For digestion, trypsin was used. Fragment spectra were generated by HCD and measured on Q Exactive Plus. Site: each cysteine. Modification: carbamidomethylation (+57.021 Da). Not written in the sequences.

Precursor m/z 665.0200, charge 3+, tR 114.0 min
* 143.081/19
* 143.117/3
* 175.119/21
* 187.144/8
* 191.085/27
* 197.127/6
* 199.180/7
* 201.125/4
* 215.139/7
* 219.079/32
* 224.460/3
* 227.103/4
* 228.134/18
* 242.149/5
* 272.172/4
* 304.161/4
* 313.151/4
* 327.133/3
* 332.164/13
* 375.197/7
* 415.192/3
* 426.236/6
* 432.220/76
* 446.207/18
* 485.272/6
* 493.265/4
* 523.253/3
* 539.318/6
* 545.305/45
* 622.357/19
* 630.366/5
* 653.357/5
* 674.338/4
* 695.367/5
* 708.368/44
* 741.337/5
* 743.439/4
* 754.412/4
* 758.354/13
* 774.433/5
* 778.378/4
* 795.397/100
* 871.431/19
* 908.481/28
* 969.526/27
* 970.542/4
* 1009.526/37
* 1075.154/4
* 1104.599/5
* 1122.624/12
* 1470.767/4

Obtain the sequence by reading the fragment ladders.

Precursor neutral mass is 1992.038 Da (m/z 665.0200, charge state 3+).

Series: y; read from: C-terminus; start: water plus a proton (19.018):
y1 175.119: +156.101 = R
y2 304.161: +129.042 = E
y3 375.197: +71.036 = A
y4 432.220: +57.023 = G
y5 545.305: +113.085 = L/I
y6 708.368: +163.063 = Y
y7 795.397: +87.029 = S
y8 908.481: +113.084 = L/I
y9 1009.526: +101.045 = T
y10 1122.624: +113.098 = L/I
Subtracting the last y ion from MH+: 870.42 = an unassigned stretch

The b series goes from the N-terminus, and its starting value is a proton (1.007):
b2 219.079: +218.072 = a gap that may be A + M(+15.99), or M + S (this step gives no order)
b3 332.164: +113.085 = L/I
b4 446.207: +114.043 = N
b ion 758.354: +312.147 = an unassigned stretch
b ion 871.431: +113.077 = L/I

These steps get as far as {218.072}LN{312.147}LLTLSYLGAER, leaving the gaps open. Mass does not tell L from I, so L stands for either.

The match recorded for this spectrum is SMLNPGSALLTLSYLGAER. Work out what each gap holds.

- SM: calculated 218.073, observed 218.072
- PGSA: calculated 312.143, observed 312.147
The peptide's calculated mass is 1992.035 Da.

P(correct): 99%
Fragment matches:
* 175.119 = y1 +R
* 304.161 = y2 +E
* 375.197 = y3 +A
* 432.220 = y4 +G
* 545.305 = y5 +L
* 708.368 = y6 +Y
* 795.397 = y7 +S
* 908.481 = y8 +L
* 1009.526 = y9 +T
* 1122.624 = y10 +L
* 774.433 = y15^2
* 219.079 = b2 +SM
* 332.164 = b3 +L
* 446.207 = b4 +N
* 758.354 = b8
* 871.431 = b9 +L
* 415.192 = y4-NH3
* 778.378 = y7-NH3
* 1104.599 = y10-H2O
* 191.085 = a2
* 187.144 = int(LT-CO)
* 197.127 = int(LT-H2O)
* 201.125 = int(LS)
* 215.139 = int(LT)
* 228.134 = int(LN)
* 242.149 = int(LGA)
* 313.151 = int(PGSA)
* 426.236 = int(PGSAL)
* 539.318 = int(PGSALL)